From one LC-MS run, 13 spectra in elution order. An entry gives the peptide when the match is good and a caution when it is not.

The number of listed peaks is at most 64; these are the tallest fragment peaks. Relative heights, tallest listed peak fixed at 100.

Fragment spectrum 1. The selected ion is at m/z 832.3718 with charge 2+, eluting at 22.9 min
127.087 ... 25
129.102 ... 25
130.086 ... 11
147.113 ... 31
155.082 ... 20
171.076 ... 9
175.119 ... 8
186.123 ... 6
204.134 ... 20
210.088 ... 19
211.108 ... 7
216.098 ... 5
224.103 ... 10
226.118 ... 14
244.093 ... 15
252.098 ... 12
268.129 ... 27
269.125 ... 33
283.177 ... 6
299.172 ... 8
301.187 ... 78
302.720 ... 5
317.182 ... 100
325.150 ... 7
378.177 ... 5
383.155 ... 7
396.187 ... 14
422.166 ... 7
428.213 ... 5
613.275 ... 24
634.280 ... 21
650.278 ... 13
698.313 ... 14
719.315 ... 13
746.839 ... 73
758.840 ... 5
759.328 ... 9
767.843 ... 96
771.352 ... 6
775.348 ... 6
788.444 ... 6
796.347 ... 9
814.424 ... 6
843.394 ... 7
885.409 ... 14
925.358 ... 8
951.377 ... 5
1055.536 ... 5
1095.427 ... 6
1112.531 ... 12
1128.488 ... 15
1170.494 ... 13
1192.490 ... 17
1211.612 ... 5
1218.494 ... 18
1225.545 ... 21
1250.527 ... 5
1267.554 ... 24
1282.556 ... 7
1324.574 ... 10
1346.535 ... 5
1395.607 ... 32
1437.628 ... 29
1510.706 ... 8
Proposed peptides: {"NGPP[Oxidation]GPP[Oxidation]GDNGGQGEPGK": "65%", "NGPP[Oxidation]GPPGDNGGQGEP[Oxidation]GK": "10%"}
These differ only in where the modification sits.
Observed mass: 1662.729 Da
Annotation, taking the likeliest candidate: 147.113 (y1+), 204.134 (y2+), 301.187 (y3+), 843.394 (y9+), 1128.488 (y12+), 1225.545 (y13+), 613.275 (y13++), 1282.556 (y14+), 1395.607 (y15+), 698.313 (y15++), 746.839 (y16++), 775.348 (y17++), 269.125 (b3+), 129.102 (y1-H2O+), 130.086 (y1-NH3+), 186.123 (y2-H2O+), 283.177 (y3-H2O+), 252.098 (b3-NH3+), 422.166 (b5-NH3+), 1346.535 (b15-NH3+), 268.129 (int(GPP[Oxidation])), 325.150 (int(GPP[Oxidation]G)), 383.155 (int(PP[Oxidation]GD))

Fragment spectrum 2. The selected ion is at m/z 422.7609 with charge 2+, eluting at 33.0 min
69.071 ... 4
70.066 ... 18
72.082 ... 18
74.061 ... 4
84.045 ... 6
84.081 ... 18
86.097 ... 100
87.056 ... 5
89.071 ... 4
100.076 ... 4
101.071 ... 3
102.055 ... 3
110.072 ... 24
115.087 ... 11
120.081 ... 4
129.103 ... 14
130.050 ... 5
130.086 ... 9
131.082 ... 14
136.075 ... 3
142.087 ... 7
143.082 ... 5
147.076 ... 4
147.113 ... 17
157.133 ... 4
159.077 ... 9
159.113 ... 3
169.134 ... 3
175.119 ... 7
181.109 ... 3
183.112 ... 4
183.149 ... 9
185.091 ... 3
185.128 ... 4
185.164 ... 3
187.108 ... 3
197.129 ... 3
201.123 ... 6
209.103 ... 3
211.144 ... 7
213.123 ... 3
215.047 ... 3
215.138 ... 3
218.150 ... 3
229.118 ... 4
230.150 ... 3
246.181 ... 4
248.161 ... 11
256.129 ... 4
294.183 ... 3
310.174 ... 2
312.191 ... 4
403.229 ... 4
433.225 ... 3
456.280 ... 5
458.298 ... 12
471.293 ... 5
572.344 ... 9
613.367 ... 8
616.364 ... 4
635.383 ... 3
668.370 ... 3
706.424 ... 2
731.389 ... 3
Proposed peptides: unidentified
Observed mass: 843.507 Da

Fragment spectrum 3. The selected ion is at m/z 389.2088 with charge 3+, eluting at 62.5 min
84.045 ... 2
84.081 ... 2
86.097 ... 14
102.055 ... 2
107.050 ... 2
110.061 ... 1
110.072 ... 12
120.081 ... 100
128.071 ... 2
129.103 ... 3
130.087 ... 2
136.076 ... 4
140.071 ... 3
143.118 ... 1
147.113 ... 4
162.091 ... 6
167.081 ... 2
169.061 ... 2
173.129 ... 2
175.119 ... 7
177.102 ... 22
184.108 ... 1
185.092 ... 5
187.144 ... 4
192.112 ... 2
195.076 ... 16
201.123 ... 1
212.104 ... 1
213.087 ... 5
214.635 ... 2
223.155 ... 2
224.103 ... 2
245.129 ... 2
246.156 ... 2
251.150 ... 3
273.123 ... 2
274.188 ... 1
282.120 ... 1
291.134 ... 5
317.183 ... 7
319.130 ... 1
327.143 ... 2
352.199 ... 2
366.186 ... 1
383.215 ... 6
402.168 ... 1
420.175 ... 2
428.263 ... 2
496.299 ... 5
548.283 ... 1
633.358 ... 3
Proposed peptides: {"[Delta:H(2)C(2)]-EYTIHIHAR": "85%"}
Theoretical neutral mass: 1164.6040 Da
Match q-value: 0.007
Observed mass: 1164.605 Da
Annotation: 175.119 (y1+), 246.156 (y2+), 383.215 (y3+), 192.112 (y3++), 496.299 (y4+), 633.358 (y5+), 317.183 (y5++), 319.130 (b2+), 420.175 (b3+), 366.186 (y3-NH3+), 402.168 (b3-H2O+), 128.071 (a1+), 291.134 (a2+), 352.199 (int(TIH)), 84.045 (immonium E-H2O), 86.097 (immonium L/I), 102.055 (immonium E), 110.072 (immonium H), 136.076 (immonium Y)

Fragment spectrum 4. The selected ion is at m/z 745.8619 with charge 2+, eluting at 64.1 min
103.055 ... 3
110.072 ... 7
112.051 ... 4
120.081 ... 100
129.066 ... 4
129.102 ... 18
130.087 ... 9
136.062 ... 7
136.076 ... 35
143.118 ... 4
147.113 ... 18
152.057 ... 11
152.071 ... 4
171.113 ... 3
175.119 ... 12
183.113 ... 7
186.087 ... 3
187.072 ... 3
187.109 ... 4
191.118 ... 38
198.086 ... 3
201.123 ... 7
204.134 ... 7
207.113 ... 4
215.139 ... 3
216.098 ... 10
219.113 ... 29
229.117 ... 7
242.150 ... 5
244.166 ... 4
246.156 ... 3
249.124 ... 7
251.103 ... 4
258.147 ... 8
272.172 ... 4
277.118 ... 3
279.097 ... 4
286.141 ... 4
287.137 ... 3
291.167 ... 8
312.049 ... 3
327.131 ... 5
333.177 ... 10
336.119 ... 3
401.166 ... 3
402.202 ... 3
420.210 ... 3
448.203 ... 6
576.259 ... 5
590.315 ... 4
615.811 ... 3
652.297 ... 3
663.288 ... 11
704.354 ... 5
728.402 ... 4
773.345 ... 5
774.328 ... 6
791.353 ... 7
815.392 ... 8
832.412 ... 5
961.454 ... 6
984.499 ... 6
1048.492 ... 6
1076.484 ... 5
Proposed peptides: {"LDSDNIQNGLESGK isolated at M+1": "99%"}
Theoretical neutral mass: 1488.7056 Da
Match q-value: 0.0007
Observed mass: 1489.709 Da (M+1 peak)
Annotation: 147.113 (y1+), 204.134 (y2+), 291.167 (y3+), 420.210 (y4+), 590.315 (y6+), 704.354 (y7+), 832.412 (y8+), 229.117 (b2+), 129.102 (y1-H2O+), 130.087 (y1-NH3+), 187.109 (y2-NH3+), 402.202 (y4-H2O+), 815.392 (y8-NH3+), 201.123 (a2+)

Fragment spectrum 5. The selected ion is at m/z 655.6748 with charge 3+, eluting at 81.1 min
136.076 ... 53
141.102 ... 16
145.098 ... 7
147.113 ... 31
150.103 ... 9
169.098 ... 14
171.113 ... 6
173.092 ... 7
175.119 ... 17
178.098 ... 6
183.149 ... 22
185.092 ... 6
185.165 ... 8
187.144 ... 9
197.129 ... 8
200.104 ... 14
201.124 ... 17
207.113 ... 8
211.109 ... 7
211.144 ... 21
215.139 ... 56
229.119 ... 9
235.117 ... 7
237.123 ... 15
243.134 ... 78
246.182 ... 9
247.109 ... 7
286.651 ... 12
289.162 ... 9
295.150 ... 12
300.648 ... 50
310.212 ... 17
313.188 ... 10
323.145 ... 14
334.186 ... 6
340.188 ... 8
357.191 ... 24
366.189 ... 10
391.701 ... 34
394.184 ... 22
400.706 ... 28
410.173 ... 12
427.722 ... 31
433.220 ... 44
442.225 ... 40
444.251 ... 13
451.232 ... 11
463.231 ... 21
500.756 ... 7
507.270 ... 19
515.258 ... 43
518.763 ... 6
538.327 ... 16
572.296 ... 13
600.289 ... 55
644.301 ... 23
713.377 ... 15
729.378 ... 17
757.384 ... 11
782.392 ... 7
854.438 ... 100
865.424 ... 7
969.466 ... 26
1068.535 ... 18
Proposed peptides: {"AGGHALPC[Carbamidomethyl]VVDVRDEAAVK isolated at M+1": "75%"}
Observed mass: 1964.003 Da (M+1 peak)
Annotation: 147.113 (y1+), 246.182 (y2+), 444.251 (y8++), 729.378 (y13++), 323.145 (b4+), 394.184 (b5+), 507.270 (b6+), 295.150 (a4+), 366.189 (a5+)

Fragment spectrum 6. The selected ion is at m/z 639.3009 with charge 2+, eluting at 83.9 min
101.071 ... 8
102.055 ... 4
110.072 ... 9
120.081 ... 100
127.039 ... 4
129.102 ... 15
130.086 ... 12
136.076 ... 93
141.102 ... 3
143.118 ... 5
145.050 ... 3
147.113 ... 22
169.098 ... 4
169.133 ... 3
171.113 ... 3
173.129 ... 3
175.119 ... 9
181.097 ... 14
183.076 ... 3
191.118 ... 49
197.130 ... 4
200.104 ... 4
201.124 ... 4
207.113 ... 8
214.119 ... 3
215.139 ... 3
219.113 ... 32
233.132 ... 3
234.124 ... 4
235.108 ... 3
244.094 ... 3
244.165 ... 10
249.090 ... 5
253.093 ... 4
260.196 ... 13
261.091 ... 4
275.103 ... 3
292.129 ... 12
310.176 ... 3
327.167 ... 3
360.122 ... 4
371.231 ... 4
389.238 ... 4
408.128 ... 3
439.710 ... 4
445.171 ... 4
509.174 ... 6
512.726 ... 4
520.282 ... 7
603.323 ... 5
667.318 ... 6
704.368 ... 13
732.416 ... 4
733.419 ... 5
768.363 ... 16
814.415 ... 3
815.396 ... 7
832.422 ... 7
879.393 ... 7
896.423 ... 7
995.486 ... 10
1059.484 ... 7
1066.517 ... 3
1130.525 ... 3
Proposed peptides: {"FAYQTM[Oxidation]MEIK": "95%"}
Theoretical neutral mass: 1276.5832 Da
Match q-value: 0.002
Observed mass: 1276.587 Da
Annotation: 147.113 (y1+), 260.196 (y2+), 389.238 (y3+), 520.282 (y4+), 667.318 (y5+), 768.363 (y6+), 896.423 (y7+), 1059.484 (y8+), 1130.525 (y9+), 219.113 (b2+), 129.102 (y1-H2O+), 130.086 (y1-NH3+), 371.231 (y3-H2O+), 704.368 (y6-CH4SO+), 832.422 (y7-CH4SO+), 879.393 (y7-NH3+), 439.710 (y7-H2O++), 995.486 (y8-CH4SO+), 1066.517 (y9-CH4SO+), 191.118 (a2+), 207.113 (int(AY-CO)), 235.108 (int(AY)), 249.090 (int(TM[Oxidation])), 261.091 (int(ME)), 292.129 (int(YQ)), 408.128 (int(M[Oxidation]ME)), 509.174 (int(TM[Oxidation]ME)), 101.071 (immonium Q), 102.055 (immonium E), 120.081 (immonium F), 136.076 (immonium Y)

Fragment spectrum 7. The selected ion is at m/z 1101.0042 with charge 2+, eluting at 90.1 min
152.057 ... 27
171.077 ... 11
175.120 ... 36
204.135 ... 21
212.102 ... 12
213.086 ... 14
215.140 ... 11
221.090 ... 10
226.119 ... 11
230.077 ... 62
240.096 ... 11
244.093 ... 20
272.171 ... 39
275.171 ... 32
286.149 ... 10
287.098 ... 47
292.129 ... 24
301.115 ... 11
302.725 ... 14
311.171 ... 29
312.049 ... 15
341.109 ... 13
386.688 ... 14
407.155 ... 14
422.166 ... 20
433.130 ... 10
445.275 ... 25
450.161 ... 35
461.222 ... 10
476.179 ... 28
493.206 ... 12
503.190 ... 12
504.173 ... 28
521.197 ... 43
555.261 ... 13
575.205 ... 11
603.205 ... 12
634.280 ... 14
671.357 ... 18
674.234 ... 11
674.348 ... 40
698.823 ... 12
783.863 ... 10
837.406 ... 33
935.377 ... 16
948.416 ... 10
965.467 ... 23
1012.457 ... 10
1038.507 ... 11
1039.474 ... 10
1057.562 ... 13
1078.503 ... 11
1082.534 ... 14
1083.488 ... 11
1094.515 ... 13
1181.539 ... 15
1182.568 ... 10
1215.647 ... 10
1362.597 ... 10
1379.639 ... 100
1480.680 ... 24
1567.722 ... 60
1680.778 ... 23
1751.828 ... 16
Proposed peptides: {"NN[Deamidated]GYAISTPTSEQYGGDGIAGK": "95%"}
Theoretical neutral mass: 2199.9920 Da
Observed mass: 2199.994 Da
Annotation: 204.135 (y2+), 275.171 (y3+), 445.275 (y5+), 674.348 (y8+), 837.406 (y9+), 965.467 (y10+), 1094.515 (y11+), 1181.539 (y12+), 1379.639 (y14+), 1480.680 (y15+), 1567.722 (y16+), 1751.828 (y18+), 230.077 (b2+), 287.098 (b3+), 450.161 (b4+), 521.197 (b5+), 634.280 (b6+), 1362.597 (y14-NH3+), 433.130 (b4-NH3+), 503.190 (b5-H2O+), 504.173 (b5-NH3+), 422.166 (a4+), 493.206 (a5+), 221.090 (int(GY)), 292.129 (int(QY)), 407.155 (int(N[Deamidated]GYA))

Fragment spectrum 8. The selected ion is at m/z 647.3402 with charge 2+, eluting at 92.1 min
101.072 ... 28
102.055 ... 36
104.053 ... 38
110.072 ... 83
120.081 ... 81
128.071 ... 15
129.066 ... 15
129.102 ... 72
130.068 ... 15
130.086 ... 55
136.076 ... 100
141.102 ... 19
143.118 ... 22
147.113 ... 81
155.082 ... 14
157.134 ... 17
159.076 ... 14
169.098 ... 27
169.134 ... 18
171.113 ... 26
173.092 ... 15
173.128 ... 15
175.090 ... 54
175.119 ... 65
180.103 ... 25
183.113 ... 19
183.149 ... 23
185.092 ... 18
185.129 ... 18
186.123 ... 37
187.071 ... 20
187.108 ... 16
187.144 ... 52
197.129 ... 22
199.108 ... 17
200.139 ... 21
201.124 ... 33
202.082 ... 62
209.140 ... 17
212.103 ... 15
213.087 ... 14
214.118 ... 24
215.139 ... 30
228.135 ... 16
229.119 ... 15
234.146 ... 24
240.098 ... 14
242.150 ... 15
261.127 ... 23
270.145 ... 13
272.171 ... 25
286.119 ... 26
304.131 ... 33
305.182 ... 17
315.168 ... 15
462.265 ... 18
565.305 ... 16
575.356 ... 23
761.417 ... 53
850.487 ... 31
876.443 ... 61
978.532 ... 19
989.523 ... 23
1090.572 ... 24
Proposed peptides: {"MATLDGELSTVR isolated at M+1": "90%"}
Theoretical neutral mass: 1291.6442 Da
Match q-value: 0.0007
Observed mass: 1292.666 Da (M+1 peak)
Annotation: 175.119 (y1+), 462.265 (y4+), 575.356 (y5+), 761.417 (y7+), 876.443 (y8+), 989.523 (y9+), 1090.572 (y10+), 304.131 (b3+), 286.119 (b3-H2O+), 175.090 (a2+), 102.055 (immonium E), 104.053 (immonium M)

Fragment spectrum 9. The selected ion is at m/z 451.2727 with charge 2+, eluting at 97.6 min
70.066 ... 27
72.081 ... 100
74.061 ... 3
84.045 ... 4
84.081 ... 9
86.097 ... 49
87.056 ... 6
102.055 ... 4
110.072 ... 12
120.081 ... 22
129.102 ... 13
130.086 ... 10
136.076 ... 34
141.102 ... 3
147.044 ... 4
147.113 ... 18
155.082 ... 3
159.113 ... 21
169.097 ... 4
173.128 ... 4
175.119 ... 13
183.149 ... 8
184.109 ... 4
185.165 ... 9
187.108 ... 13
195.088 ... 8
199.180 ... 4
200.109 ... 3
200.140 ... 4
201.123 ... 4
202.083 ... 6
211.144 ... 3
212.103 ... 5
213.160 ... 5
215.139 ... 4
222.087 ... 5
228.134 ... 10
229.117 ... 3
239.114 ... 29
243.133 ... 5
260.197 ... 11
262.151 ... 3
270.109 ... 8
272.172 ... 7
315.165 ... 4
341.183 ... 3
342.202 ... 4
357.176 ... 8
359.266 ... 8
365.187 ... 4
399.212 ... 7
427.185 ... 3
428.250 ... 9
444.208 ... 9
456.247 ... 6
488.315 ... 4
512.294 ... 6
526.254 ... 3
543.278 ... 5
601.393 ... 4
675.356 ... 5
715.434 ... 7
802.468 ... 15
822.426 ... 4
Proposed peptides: {"VSNLEVIK": "99%"}
Theoretical neutral mass: 900.5280 Da
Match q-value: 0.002
Observed mass: 900.531 Da
Annotation: 147.113 (y1+), 260.197 (y2+), 359.266 (y3+), 601.393 (y5+), 715.434 (y6+), 802.468 (y7+), 187.108 (b2+), 543.278 (b5+), 129.102 (y1-H2O+), 130.086 (y1-NH3+), 169.097 (b2-H2O+), 526.254 (b5-NH3+), 159.113 (a2+), 185.165 (int(VI-CO)), 200.140 (int(NL-CO)), 201.123 (int(EV-CO)), 202.083 (int(SN)), 213.160 (int(VI)), 215.139 (int(LE-CO)), 228.134 (int(NL)), 229.117 (int(EV)), 243.133 (int(LE)), 315.165 (int(SNL)), 342.202 (int(LEV)), 357.176 (int(NLE)), 444.208 (int(SNLE)), 456.247 (int(NLEV)), 72.081 (immonium V), 84.045 (immonium E-H2O), 84.081 (immonium K-NH3), 86.097 (immonium L/I), 87.056 (immonium N), 102.055 (immonium E)

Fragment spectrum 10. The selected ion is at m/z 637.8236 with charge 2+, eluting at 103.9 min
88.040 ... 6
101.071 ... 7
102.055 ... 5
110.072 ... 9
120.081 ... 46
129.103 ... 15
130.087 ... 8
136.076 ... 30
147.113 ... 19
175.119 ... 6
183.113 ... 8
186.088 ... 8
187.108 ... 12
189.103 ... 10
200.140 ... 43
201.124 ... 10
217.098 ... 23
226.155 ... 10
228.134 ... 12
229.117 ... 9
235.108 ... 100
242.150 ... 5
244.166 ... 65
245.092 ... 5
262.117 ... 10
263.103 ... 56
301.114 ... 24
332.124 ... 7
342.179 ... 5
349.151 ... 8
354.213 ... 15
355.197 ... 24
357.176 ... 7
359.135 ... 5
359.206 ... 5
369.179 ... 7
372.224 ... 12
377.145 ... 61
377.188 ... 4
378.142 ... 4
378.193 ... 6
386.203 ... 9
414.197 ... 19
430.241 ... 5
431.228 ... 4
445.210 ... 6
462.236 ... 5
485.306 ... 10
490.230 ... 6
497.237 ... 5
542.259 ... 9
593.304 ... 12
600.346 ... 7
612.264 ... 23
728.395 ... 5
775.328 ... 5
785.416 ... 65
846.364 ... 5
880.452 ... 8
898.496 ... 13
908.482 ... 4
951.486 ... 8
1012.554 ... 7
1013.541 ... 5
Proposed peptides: {"N[Deamidated]FNIGQDIQPK": "90%", "NFN[Deamidated]IGQDIQPK": "10%"}
These differ only in where the modification sits.
Theoretical neutral mass: 1273.6303 Da
Observed mass: 1273.633 Da
Annotation, taking the likeliest candidate: 147.113 (y1+), 244.166 (y2+), 372.224 (y3+), 485.306 (y4+), 728.395 (y6+), 785.416 (y7+), 898.496 (y8+), 263.103 (b2+), 377.145 (b3+), 490.230 (b4+), 129.103 (y1-H2O+), 130.087 (y1-NH3+), 226.155 (y2-H2O+), 354.213 (y3-H2O+), 355.197 (y3-NH3+), 245.092 (b2-H2O+), 359.135 (b3-H2O+), 88.040 (a1+), 235.108 (a2+), 349.151 (a3+), 462.236 (a4+), 186.088 (int(GQ)), 200.140 (int(NI-CO)), 201.124 (int(DI-CO)), 228.134 (int(NI)), 229.117 (int(DI)), 242.150 (int(IQ)), 262.117 (int(FN)), 301.114 (int(GQD)), 357.176 (int(QDI)), 414.197 (int(IGQD)), 101.071 (immonium Q), 120.081 (immonium F)

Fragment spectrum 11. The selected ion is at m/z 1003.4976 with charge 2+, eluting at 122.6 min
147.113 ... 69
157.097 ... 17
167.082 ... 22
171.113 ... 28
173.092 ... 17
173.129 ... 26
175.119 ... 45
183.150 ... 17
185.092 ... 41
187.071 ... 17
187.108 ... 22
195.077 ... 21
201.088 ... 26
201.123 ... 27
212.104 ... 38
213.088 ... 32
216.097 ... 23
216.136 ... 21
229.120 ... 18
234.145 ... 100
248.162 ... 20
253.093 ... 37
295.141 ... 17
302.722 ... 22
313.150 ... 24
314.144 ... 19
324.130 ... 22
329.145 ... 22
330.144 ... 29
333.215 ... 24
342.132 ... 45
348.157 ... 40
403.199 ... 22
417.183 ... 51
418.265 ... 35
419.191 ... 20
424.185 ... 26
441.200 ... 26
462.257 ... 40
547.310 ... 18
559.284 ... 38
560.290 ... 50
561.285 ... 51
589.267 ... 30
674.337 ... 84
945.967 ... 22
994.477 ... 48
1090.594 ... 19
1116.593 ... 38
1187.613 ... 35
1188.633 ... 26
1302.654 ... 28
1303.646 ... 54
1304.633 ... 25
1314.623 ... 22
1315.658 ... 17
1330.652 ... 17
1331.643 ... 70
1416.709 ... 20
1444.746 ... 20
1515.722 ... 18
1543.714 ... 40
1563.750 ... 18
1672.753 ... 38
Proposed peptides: {"NPTEFNPDRFLPDEVSK isolated at M+1": "90%"}
Theoretical neutral mass: 2003.9589 Da
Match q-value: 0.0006
Observed mass: 2004.981 Da (M+1 peak)
Annotation: 147.113 (y1+), 234.145 (y2+), 333.215 (y3+), 462.257 (y4+), 674.337 (y6+), 1090.594 (y9+), 1302.654 (y11+), 1416.709 (y12+), 945.967 (y16++), 212.104 (b2+), 313.150 (b3+), 589.267 (b5+), 1331.643 (b11+), 1543.714 (b13+), 1672.753 (b14+), 216.136 (y2-H2O+), 1187.613 (y10-H2O+), 195.077 (b2-NH3+), 295.141 (b3-H2O+), 424.185 (b4-H2O+), 1314.623 (b11-NH3+), 1303.646 (a11+), 1515.722 (a13+), 994.477 (precursor-NH3++), 185.092 (int(PD-CO)), 187.108 (int(VS)), 201.123 (int(EV-CO)), 213.088 (int(PD)), 229.120 (int(EV)), 342.132 (int(PDE)), 441.200 (int(PDEV))

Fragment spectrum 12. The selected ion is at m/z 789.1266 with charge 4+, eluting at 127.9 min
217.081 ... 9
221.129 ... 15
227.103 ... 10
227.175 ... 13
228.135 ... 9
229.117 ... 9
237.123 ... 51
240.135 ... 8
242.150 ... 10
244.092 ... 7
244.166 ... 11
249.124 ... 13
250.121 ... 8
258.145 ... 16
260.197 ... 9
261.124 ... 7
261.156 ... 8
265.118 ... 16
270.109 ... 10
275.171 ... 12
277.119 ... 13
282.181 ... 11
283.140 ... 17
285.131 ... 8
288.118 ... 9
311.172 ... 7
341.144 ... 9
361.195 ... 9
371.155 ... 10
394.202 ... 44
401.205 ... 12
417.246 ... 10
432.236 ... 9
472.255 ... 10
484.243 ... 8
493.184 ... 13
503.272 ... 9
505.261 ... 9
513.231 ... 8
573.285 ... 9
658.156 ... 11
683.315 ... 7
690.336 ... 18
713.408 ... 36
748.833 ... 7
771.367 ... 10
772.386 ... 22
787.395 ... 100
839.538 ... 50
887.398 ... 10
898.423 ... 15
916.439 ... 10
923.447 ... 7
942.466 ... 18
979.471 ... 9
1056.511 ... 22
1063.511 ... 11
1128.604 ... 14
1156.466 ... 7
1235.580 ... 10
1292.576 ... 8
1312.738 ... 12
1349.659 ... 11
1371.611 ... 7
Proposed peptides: {"TIADTAQAESDFVHTEGTITFEPGQTEQK isolated at M+2": "90%"}
Theoretical neutral mass: 3150.4629 Da
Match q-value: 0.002
Observed mass: 3152.477 Da (M+2 peak)
Annotation: 275.171 (y2+), 505.261 (y4+), 690.336 (y6+), 787.395 (y7+), 394.202 (y7++), 916.439 (y8+), 1063.511 (y9+), 401.205 (b4+), 573.285 (b6+), 772.386 (b8+), 887.398 (b17++), 258.145 (y2-NH3+), 898.423 (y8-H2O+), 942.466 (y17-H2O++), 484.243 (b5-H2O+), 270.109 (int(ADT-H2O)), 283.140 (int(PGQ)), 288.118 (int(ADT)), 513.231 (int(PGQTE))

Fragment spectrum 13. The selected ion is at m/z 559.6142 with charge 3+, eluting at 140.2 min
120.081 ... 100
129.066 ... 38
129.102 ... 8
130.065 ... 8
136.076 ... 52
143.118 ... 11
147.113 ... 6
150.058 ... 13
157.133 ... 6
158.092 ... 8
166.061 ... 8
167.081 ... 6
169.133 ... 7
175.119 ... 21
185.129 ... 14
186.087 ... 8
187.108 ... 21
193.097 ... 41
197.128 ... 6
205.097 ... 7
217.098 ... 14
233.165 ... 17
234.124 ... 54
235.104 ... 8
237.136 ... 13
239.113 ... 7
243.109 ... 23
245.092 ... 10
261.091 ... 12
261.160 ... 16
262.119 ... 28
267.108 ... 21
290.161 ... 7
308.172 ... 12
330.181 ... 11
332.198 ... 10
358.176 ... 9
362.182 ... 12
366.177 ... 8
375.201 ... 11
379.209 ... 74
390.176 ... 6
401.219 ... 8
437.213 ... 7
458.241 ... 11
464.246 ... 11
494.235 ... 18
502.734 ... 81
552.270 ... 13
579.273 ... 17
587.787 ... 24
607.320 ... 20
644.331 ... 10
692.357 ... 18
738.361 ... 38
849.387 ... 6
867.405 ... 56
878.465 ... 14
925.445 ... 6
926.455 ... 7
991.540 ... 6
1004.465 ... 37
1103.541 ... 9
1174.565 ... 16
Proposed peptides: {"GYNFGFLK[Carboxymethyl]IDSTTR": "40%"}
Observed mass: 1675.821 Da
Annotation: 175.119 (y1+), 464.246 (y4+), 579.273 (y5+), 692.357 (y6+), 878.465 (y7+), 991.540 (y8+), 158.092 (y1-NH3+), 193.097 (a2+), 120.081 (immonium F), 136.076 (immonium Y)

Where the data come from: The study's record names Caenorhabditis elegans and Homo sapiens. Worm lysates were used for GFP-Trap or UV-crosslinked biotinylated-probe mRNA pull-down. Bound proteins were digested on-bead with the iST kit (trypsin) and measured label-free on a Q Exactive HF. Proteins were subjected to digestion with trypsin. MS instrument: Q Exactive HF | fragmentation: HCD.